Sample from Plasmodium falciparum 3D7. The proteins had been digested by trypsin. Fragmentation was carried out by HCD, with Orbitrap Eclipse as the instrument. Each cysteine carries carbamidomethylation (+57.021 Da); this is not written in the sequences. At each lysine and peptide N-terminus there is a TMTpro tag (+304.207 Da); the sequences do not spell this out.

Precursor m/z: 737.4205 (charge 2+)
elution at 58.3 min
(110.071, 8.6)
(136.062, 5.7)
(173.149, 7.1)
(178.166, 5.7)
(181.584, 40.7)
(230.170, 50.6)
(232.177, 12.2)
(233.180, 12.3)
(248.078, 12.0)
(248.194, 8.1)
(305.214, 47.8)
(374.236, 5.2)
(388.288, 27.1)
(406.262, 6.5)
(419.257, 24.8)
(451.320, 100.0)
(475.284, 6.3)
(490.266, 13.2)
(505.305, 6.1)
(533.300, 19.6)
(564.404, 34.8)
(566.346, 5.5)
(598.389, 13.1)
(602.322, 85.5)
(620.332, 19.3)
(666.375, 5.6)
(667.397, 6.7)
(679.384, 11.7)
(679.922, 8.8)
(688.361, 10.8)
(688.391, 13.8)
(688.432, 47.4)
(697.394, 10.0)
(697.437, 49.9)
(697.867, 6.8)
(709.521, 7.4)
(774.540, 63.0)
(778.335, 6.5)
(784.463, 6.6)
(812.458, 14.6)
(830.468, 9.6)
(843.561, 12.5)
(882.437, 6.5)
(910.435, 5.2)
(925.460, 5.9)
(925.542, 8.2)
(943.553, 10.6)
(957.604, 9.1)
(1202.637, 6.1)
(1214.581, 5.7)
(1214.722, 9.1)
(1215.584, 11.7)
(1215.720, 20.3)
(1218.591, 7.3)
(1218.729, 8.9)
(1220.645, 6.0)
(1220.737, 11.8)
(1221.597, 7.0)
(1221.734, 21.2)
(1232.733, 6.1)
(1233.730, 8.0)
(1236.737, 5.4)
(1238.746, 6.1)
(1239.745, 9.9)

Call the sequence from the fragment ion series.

At charge 2+, a precursor m/z of 737.4205 gives a neutral mass of 1472.826 Da.

y fragments, read from the C-terminus, starting with one water and one proton (19.018):
y1 451.320: +432.302 = K(+304.21)
y2 564.404: +113.084 = L/I
y4 774.540: +210.136 = a gap that fits L/I + P (order open)
Last y ion to whole peptide (MH+): 699.29 = an unassigned stretch

The b-ion series, read from the N-terminus, with a start of 1.007 (one proton):
b1 419.257: +418.250 = N with the terminal +304.21
b2 533.300: +114.043 = N
b 910.435: +377.135 = an unassigned stretch
Whole peptide (MH+, less water) minus the last b ion: 545.39 = a gap that fits K(+304.21) + L/I (order open)

Joining the ladders at b 533.300 and y 774.540: 167.00 = S(+79.97)

Combined: NNS(ph){210.136}LK. These steps give only the mass of each gap. Any L could be I.

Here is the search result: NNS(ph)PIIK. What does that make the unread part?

PI weighs 210.137, for the gap of 210.136.
The peptide's calculated mass is 1472.825 Da.

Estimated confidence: 99%
Peak identities: tag ion at 305.214, b1 at 419.257, y1 at 451.320, a2 at 505.305, b2 at 533.300, y2 at 564.404, b3-H3PO4 at 602.322, prec-H3PO4^2+ at 688.432, y4 at 774.540, b5-H3PO4 at 812.458, y5-H3PO4 at 843.561, a5 at 882.437, b5 at 910.435, b6-H3PO4 at 925.542, y6-H3PO4 at 957.604